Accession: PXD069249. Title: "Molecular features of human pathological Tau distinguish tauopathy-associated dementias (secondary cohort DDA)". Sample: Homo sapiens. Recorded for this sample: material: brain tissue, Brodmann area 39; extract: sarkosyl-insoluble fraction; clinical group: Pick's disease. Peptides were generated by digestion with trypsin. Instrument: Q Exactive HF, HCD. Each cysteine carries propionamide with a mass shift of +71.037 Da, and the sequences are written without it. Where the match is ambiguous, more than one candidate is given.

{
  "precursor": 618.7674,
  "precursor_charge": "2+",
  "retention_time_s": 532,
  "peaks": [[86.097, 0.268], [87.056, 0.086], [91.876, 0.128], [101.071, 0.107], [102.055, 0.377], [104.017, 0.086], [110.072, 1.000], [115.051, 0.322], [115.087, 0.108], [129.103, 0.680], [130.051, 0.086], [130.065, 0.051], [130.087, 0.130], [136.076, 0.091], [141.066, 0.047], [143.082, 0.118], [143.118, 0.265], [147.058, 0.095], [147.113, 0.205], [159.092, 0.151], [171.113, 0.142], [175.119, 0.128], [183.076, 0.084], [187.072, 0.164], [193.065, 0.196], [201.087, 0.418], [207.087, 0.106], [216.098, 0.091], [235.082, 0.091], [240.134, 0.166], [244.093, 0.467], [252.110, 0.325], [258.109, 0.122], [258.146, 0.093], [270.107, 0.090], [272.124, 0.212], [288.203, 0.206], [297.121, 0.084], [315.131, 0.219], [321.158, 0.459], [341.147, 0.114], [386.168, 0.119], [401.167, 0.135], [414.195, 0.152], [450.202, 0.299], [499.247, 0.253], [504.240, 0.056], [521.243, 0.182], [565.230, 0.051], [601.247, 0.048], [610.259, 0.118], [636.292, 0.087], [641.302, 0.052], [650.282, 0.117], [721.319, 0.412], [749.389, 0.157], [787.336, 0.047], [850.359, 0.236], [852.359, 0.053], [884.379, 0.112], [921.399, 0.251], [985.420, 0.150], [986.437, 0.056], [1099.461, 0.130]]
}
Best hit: HNTYGVDCEK
Estimated confidence: 0.99
Molecular formula: C51H77N15O19S; Precursor error: -3.1 ppm; Share of listed intensity explained: 37%; From protein: Laminin subunit gamma-1 (LAMC1, P11047); Residues: 309-318; Organism: Homo sapiens; Stretches of unproven order: H1-N2, G5-V6, C8-E9
Fragment annotation: 147.113 y1; 450.202 y3; 565.230 y4; 721.319 y6; 884.379 y7; 252.110 b2; 787.336 b7; 129.103 y1-H2O; 130.087 y1-NH3; 258.146 y2-H2O; 235.082 b2-NH3; 610.259 prec-NH3^2+; 272.124 GVD internal; 87.056 immonium N; 102.055 immonium E; 110.072 immonium H; 136.076 immonium Y